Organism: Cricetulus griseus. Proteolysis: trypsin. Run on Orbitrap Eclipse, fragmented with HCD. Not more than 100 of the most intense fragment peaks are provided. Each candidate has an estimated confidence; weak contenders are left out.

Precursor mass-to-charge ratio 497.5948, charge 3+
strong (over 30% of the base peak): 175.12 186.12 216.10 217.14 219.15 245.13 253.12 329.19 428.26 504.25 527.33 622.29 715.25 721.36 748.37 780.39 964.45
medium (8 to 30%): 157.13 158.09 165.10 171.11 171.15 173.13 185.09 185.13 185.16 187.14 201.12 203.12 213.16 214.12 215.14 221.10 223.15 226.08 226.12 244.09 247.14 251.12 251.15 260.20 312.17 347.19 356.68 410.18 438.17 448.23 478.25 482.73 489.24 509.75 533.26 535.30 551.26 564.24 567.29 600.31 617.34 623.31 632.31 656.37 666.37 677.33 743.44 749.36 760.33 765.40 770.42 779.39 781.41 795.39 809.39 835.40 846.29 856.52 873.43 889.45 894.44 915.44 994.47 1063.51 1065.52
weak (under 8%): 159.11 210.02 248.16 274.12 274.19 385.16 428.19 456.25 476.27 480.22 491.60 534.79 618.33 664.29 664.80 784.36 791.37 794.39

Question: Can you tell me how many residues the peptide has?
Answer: Residue count: 14.

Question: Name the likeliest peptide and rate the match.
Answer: ADNHIAVNEVVPGR
Conf.: 0.99

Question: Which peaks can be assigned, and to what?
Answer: y1-NH3 = 158.09 | y3++ = 165.10 | y1 = 175.12 | y3-NH3 = 312.17 | y3 = 329.19 | a4 = 410.18 | y4 = 428.26 | b4 = 438.17 | internal DNHI = 480.22 | b9++ = 482.73 | y5 = 527.33 | b5 = 551.26 | b6 = 622.29 | y6 = 656.37 | b7 = 721.36 | y7 = 770.42 | b8 = 835.40 | b9 = 964.45 | b10 = 1063.51
Likely co-fragmented peptide: GADIKDC(cam)LIGSGQR (3+, m/z 497.25): b3 = 244.09 | y5 = 504.25 | y6 = 617.34 | b7 = 760.33